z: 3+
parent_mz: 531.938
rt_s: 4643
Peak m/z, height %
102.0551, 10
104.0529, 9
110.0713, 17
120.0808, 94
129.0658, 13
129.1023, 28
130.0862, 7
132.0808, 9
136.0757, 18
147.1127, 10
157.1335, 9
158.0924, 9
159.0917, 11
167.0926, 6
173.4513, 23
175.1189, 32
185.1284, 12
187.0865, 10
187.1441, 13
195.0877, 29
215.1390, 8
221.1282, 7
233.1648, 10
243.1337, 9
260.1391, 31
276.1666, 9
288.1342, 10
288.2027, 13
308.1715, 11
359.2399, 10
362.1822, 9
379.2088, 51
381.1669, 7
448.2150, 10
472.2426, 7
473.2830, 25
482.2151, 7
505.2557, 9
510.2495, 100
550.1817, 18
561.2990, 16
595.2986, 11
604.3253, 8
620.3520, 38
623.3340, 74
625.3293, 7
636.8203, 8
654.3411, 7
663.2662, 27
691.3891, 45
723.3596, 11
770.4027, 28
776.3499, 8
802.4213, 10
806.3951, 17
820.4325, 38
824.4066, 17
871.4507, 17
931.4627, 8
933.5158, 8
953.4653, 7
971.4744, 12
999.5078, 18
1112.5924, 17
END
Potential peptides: {"TWGHLQTFLMGFR": "very high"}
Elemental formula: C75H108N20O17S
Monoisotopic mass: 1592.7922 Da
Explained intensity: 56%
Bonds covered: 10 of 12
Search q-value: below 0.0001
Protein: 1-acyl-sn-glycerol-3-phosphate acyltransferase (plsC, A0AA86DYG8)
Residues: 28-40
Organism: Sulfurospirillum multivorans
Measured neutral mass: 1592.792 Da
Annotated peaks: 104.0529 is immonium M, 110.0713 is immonium H, 120.0808 is immonium F, 158.0924 is y1-NH3, 159.0917 is immonium W, 167.0926 is int. GH-CO, 175.1189 is y1, 195.0877 is int. GH, 260.1391 is a2, 288.1342 is b2, 308.1715 is int. GHL, 362.1822 is b6 2+, 379.2088 is y3, 381.1669 is int. WGH, 482.2151 is b4, 510.2495 is y4, 595.2986 is b5, 623.3340 is y5, 625.3293 is y10 2+, 723.3596 is b6, 770.4027 is y6, 806.3951 is b7-H2O, 824.4066 is b7, 871.4507 is y7, 953.4653 is b8-H2O, 971.4744 is b8, 999.5078 is y8, 1112.5924 is y9

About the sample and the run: Species in the dataset: Sulfurospirillum multivorans and Sulfurospirillum cavolei NBRC 109482. Proteomics of Sulfurospirillum multivorans and Sulfurospirillum cavolei to study fermentative hydrogen production. Cells were grown on pyruvate alone (fermentation) or pyruvate with fumarate as electron acceptor (respiration), and their proteomes were compared to identify the hydrogenase and enzymes involved in fermentation. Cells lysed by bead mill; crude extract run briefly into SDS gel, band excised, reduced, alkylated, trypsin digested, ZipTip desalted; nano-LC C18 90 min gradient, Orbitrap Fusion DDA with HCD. Conditions of this sample: material: cells; extract: crude extract, short SDS gel cleanup. Protease: trypsin. Measured on Orbitrap Fusion (HCD).